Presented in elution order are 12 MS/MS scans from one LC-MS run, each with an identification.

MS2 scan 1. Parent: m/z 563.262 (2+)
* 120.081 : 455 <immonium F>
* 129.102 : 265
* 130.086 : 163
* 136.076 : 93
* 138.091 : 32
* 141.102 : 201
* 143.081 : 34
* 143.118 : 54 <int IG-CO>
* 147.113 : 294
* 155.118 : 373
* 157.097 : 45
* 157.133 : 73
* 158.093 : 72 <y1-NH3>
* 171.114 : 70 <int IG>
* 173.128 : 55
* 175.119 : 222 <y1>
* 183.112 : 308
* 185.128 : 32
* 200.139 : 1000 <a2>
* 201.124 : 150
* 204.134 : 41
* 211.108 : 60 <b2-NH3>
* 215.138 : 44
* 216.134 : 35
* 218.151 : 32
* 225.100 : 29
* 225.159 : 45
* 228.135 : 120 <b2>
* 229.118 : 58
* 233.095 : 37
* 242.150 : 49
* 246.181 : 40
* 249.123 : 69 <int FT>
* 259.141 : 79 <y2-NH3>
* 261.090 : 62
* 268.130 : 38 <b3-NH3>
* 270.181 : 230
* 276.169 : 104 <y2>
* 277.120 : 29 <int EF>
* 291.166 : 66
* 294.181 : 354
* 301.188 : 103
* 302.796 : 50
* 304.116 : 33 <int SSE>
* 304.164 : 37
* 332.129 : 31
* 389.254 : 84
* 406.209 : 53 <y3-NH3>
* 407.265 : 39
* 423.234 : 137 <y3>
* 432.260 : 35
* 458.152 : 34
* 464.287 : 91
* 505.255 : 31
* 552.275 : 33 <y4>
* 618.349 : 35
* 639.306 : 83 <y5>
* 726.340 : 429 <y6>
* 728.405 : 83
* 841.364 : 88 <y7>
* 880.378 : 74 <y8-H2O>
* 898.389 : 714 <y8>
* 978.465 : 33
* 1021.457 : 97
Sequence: NIGDSSEFTR (0.99)

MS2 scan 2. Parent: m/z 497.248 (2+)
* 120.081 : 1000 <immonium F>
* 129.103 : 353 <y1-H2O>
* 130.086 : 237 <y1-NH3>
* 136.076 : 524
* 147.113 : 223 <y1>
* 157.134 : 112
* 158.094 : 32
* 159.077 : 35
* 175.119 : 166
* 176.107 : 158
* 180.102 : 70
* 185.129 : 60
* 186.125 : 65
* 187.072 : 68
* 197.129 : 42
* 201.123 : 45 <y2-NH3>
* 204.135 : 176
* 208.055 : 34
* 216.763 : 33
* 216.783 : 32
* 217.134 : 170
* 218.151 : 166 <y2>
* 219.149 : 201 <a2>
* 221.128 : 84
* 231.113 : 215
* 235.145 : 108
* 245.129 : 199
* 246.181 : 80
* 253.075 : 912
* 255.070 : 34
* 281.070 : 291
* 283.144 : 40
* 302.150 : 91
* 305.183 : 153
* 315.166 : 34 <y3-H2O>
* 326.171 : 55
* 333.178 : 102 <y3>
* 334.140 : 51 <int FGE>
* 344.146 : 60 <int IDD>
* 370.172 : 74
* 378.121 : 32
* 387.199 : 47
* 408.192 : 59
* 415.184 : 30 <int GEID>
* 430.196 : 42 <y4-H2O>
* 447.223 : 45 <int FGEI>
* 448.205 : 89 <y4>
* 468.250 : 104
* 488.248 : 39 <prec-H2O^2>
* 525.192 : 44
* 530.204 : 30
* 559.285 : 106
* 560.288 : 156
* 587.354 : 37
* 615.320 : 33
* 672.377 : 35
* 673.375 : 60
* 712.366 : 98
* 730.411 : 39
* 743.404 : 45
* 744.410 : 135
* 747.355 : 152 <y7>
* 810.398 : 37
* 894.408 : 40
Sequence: VFGEIDDAK (0.99)

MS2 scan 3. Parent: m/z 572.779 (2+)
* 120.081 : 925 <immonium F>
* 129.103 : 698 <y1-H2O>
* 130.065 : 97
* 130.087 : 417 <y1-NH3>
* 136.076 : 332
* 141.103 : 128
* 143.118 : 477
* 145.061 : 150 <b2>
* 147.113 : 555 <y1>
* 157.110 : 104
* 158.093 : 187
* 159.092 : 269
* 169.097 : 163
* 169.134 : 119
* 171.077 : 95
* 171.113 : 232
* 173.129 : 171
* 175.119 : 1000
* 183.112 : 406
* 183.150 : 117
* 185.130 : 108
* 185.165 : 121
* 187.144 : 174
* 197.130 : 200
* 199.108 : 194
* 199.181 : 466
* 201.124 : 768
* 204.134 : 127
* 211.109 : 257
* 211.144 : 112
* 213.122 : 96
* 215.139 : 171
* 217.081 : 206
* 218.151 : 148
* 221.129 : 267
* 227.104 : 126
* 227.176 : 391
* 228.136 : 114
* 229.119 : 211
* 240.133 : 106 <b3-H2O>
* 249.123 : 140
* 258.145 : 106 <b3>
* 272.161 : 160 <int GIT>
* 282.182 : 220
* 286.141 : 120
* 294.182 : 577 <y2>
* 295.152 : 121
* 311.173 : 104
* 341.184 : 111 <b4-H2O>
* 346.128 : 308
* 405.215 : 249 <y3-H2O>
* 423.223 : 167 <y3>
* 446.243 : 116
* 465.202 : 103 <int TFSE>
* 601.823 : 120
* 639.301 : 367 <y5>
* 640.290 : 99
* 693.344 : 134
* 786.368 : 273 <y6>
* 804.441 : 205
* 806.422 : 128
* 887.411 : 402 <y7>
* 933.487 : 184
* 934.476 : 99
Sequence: SGITFSEEFK (0.99)

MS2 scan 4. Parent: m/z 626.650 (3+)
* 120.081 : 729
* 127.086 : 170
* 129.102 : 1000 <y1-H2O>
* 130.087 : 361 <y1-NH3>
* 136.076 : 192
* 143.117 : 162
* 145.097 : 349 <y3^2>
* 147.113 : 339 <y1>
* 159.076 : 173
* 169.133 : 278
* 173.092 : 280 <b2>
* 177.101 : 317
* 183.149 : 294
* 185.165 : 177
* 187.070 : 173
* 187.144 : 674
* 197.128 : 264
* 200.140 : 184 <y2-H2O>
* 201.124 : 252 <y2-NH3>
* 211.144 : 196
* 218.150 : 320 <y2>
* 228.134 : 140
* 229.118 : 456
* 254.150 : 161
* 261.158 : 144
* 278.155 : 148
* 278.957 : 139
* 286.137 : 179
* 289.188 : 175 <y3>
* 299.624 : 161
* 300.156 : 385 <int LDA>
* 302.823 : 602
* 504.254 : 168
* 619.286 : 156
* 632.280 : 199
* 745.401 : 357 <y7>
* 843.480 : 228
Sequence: ATLDALDSMKSPEMVAAK (0.90)

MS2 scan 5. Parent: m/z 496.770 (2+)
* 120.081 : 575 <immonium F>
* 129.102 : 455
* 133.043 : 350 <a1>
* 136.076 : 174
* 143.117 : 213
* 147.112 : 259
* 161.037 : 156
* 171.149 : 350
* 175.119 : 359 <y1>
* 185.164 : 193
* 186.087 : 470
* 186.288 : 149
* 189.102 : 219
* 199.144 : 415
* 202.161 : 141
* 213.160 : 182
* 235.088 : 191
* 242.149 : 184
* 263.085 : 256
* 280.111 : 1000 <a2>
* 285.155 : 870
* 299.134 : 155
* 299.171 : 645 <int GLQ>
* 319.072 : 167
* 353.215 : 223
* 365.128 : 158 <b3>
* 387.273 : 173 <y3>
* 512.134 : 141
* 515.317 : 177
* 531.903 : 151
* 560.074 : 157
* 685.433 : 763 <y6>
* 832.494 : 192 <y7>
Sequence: C[Carbamidomethyl]FGLQLVR (0.99)

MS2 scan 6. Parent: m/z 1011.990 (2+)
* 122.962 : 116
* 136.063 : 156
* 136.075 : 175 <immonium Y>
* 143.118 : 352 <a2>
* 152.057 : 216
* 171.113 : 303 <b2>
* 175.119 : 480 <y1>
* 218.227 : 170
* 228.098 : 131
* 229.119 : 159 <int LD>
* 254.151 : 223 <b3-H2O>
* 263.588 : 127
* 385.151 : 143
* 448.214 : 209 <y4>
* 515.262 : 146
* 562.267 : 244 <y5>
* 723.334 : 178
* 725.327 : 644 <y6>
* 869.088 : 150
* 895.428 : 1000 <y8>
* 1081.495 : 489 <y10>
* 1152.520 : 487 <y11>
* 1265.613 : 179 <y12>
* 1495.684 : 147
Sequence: GLTSGLDNLAADGIYNGSER (0.90)

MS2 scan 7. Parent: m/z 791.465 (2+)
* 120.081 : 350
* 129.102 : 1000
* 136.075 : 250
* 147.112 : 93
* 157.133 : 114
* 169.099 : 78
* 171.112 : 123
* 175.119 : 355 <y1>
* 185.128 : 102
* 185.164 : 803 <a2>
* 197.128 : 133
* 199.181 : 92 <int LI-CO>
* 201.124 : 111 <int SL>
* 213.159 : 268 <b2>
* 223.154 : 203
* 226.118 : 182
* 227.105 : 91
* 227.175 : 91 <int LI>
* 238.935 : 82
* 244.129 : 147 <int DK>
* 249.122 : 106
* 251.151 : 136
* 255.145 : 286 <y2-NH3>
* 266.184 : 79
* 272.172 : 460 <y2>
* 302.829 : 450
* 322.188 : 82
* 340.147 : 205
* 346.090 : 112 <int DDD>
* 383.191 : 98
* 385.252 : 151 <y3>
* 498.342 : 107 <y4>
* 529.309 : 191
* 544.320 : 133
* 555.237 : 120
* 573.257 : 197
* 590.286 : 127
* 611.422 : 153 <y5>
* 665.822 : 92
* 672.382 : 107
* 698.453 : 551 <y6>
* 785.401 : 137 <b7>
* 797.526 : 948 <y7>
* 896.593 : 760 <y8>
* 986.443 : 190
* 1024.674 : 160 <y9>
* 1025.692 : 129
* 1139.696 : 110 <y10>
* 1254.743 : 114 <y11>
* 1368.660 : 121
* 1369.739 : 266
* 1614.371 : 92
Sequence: LVDDDKVVSLIIPR (0.99)

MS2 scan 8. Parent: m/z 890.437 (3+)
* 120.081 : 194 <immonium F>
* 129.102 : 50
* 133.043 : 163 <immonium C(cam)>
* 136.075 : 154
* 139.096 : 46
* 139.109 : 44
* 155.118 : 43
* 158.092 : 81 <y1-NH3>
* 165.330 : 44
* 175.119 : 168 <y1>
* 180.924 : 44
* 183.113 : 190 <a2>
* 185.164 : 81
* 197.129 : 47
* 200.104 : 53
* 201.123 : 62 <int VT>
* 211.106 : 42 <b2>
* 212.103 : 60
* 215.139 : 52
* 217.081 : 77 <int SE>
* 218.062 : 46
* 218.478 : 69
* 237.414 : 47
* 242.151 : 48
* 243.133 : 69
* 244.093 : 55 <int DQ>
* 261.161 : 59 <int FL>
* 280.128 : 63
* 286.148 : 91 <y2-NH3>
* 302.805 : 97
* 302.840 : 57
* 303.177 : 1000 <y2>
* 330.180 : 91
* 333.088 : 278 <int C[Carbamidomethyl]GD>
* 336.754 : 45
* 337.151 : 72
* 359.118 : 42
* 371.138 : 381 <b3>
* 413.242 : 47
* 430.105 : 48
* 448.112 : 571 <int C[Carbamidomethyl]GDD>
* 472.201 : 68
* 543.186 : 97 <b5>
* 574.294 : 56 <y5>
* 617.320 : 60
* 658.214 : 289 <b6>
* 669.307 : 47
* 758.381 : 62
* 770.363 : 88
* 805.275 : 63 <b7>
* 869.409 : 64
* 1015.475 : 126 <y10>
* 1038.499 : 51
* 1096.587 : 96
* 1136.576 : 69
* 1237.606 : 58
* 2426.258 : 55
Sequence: [Gln->pyro-Glu]-QVC[Carbamidomethyl]GDDFLLVTPGIRPAGSEVGDQR (0.90)

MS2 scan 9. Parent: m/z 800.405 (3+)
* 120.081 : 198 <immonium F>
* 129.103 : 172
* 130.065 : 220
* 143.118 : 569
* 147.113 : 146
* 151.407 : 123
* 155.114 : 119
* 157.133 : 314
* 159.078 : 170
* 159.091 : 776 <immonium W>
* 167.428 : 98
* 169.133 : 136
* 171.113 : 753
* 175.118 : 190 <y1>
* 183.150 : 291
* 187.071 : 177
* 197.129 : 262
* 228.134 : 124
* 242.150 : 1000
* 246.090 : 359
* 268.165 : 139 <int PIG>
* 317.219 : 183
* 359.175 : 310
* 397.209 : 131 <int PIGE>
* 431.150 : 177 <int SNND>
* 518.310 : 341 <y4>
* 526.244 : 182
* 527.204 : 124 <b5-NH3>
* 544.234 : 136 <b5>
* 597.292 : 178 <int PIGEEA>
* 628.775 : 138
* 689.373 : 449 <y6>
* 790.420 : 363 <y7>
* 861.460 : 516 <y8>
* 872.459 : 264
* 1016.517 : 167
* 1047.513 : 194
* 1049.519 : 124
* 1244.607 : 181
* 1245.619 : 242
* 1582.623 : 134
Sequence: ISNNDIVPIGEEAWATGNPVFR (0.90)

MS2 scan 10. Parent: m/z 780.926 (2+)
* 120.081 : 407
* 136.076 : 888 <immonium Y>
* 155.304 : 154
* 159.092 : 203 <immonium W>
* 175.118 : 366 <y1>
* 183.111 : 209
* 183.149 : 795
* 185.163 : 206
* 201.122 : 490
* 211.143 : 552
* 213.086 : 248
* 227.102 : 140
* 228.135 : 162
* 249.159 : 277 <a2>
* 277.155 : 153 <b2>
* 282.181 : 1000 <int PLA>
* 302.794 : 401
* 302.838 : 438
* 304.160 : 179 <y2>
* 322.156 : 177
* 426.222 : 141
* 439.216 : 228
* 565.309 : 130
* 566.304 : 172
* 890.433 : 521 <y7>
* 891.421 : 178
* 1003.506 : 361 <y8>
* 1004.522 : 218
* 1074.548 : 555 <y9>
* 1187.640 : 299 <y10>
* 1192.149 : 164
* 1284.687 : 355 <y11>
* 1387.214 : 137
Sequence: IYPLAISWLAEER (0.99)

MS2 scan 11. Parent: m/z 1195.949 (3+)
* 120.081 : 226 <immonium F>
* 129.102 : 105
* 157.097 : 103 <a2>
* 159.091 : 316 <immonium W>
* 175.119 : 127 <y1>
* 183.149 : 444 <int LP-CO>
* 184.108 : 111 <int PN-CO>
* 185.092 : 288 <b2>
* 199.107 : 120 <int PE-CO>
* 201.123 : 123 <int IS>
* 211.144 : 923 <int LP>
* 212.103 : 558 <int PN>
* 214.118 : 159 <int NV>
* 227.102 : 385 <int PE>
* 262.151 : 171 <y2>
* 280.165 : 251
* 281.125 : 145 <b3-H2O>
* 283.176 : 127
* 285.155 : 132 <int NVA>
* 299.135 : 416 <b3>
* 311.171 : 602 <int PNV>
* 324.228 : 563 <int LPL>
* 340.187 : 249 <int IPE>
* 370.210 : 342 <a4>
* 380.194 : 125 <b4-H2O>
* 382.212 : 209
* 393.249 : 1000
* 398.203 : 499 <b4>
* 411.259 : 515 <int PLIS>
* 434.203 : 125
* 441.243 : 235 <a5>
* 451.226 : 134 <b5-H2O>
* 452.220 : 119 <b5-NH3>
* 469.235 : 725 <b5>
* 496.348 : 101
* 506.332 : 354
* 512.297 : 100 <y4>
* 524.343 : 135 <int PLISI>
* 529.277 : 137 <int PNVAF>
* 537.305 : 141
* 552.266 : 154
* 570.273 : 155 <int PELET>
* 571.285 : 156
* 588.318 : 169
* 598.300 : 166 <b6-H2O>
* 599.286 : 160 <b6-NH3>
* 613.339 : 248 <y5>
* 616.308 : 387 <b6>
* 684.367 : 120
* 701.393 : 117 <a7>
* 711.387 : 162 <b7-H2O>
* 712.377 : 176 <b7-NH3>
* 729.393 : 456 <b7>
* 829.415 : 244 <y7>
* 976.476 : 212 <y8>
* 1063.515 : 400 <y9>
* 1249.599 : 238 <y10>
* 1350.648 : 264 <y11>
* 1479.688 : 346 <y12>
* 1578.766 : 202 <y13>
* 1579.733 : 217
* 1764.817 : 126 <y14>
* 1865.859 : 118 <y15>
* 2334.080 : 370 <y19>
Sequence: SPNVAFLPLISIPELETWVETWSFSETIHSR (0.99)

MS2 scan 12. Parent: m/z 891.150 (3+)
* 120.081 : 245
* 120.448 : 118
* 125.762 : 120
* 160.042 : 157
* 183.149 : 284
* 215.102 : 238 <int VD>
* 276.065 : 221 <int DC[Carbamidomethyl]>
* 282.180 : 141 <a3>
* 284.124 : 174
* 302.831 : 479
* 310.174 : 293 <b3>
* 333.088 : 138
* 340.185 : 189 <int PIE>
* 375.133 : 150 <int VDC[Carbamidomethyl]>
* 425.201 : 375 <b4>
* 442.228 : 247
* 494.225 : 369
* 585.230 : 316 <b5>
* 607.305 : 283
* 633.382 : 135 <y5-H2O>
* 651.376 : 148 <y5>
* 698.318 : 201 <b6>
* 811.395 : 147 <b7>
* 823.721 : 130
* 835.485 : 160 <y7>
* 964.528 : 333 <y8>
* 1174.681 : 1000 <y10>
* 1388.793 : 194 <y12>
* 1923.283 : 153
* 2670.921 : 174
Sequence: [Gln->pyro-Glu]-QVVDC[Carbamidomethyl]LLSGASAVTLPIELAYSIIR (0.90)

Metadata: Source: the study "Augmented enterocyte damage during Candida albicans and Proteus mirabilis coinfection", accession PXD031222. Organisms in this study: Candida albicans and Proteus mirabilis HI4320. Recorded for this sample: strain: HI4320; medium: KBM cell culture medium; treatment: none (unconditioned medium); time: 5 h. Proteolytic enzyme: trypsin. Spectra were acquired on Q Exactive HF.